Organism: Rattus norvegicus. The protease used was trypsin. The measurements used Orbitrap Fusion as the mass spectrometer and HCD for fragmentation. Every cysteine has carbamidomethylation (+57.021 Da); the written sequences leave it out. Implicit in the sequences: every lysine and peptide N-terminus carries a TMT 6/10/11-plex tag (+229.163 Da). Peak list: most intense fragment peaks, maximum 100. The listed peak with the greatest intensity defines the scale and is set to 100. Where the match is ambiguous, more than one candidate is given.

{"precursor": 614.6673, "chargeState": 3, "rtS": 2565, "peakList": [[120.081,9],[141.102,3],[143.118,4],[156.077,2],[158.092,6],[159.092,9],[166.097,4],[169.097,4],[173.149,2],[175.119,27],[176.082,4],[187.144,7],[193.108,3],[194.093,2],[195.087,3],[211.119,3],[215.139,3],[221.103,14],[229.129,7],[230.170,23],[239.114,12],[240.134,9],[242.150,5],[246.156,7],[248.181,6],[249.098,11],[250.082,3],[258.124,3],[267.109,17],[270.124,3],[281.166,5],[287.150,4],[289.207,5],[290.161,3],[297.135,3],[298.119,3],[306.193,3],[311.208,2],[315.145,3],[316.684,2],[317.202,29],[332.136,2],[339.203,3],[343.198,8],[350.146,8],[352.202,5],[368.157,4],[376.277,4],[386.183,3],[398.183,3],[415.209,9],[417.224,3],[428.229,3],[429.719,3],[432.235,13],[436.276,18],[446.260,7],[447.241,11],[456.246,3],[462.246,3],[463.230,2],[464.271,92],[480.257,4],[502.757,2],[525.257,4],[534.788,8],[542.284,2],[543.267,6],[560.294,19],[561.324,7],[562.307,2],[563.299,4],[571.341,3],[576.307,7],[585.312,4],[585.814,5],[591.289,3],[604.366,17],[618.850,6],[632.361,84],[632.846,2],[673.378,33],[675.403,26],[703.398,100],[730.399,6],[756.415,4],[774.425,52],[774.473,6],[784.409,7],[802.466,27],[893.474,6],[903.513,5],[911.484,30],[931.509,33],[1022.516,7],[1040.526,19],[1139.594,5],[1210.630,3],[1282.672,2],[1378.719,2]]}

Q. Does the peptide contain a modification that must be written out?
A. No, nothing to report.

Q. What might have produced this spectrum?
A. SFPAAVEHTIQWAR
ID confidence: very high

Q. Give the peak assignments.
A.
120.081,imm(F)
141.102,int PA-CO
158.092,y1-NH3
159.092,imm(W)
169.097,int PA
175.119,y1
187.144,int TI-CO
211.119,int HT-CO
215.139,int TI
221.103,int HT-H2O
229.129,y2-NH3
230.170,intact tag
239.114,int HT
240.134,int PAA
242.150,int IQ
246.156,y2
249.098,int EH-H2O
258.124,int WA
267.109,int EH
287.150,int QW-CO
289.207,a1
315.145,int QW
317.202,b1
339.203,int PAAV
343.198,int TIQ
350.146,int EHT-H2O
368.157,int EHT
386.183,int QWA
415.209,y3-NH3
428.229,int IQW
432.235,y3
436.276,a2
446.260,b2-H2O
447.241,y7-H2O^2
456.246,y7^2
464.271,b2
480.257,int HTIQ
534.788,b8^2
542.284,y4-H2O
543.267,y4-NH3
560.294,y4
561.324,b3
576.307,b9-H2O^2
585.312,b9^2
585.814,b9^2 isotope
604.366,a4
632.361,b4
632.846,b10-H2O^2
673.378,y5
675.403,a5
703.398,b5
756.415,y6-H2O
774.425,y6
774.473,a6
802.466,b6
893.474,y7-H2O
903.513,a7
911.484,y7
931.509,b7
1022.516,y8-H2O
1040.526,y8
1139.594,y9
1210.630,y10
1378.719,y12

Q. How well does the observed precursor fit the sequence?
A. Against the calculated m/z of 614.6668, the error is +0.7 ppm.

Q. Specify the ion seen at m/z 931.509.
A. m/z 931.509 represents b7, namely the first 7 residues (SFPAAVE), charge 1+.

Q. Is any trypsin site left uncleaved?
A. None present.

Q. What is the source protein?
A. Ubiquitin-like modifier activating enzyme 6 (Uba6, A0ABK0LTY5), residues 893 to 906.